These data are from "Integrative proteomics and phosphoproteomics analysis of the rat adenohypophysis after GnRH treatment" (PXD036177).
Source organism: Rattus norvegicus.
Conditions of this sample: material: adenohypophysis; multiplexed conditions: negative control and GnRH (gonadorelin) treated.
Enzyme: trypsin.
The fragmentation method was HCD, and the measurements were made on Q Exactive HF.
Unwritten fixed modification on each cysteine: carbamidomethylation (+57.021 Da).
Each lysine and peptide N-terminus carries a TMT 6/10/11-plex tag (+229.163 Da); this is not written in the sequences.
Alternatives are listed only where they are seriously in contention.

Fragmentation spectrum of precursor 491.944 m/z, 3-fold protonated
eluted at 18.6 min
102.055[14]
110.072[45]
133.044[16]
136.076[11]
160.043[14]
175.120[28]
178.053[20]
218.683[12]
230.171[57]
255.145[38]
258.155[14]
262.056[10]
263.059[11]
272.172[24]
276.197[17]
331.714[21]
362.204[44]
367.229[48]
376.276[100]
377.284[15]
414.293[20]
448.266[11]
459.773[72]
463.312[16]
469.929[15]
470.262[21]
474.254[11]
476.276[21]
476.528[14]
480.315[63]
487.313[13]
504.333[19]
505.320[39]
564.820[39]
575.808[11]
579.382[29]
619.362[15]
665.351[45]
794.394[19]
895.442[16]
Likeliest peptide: HLVTECEK
Posterior probability: 0.99
Modifications: only the fixed ones
Intensity explained: 49%
Backbone bonds with an ion: 7 of 7
Neutral mass: 1472.810 Da
Residues the ladder does not order: none
Peak labels: 376.276 is y1; 480.315 is b2; 230.171 is tag ion; 367.229 is b1; 665.351 is y3; 110.072 is H immonium; 505.320 is y2; 579.382 is b3; 331.714 is b4-H2O^2; 794.394 is y4; 133.044 is C(cam) immonium; 895.442 is y5; 102.055 is E immonium; 487.313 is y2-H2O